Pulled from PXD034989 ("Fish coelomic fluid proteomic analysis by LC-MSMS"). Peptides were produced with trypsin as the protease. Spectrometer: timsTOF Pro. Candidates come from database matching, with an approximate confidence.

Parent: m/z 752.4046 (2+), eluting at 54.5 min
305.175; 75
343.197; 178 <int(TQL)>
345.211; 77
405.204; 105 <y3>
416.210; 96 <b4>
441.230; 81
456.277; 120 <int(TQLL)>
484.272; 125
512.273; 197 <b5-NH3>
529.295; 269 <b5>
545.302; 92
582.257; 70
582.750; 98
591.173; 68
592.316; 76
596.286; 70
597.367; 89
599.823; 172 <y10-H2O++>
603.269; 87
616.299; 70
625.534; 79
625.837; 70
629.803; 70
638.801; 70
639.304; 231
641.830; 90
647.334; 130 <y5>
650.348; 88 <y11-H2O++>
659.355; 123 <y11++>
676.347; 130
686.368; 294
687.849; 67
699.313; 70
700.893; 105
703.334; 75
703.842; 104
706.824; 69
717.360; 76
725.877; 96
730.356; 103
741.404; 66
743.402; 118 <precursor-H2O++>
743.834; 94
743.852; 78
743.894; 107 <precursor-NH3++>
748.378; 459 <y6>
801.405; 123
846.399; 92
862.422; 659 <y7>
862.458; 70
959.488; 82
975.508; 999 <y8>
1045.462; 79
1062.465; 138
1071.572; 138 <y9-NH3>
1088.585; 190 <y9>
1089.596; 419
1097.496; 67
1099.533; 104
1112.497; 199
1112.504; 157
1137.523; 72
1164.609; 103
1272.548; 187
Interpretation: VSTQLLNTELTER
Probability correct: 99%
Next best: none found
Modified residues: none | Formula: C63H110N18O24 | Error: +0.4 ppm | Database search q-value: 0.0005 | Stretches of unproven order: V1-S2, T3-Q4, E9-L10, T11-R13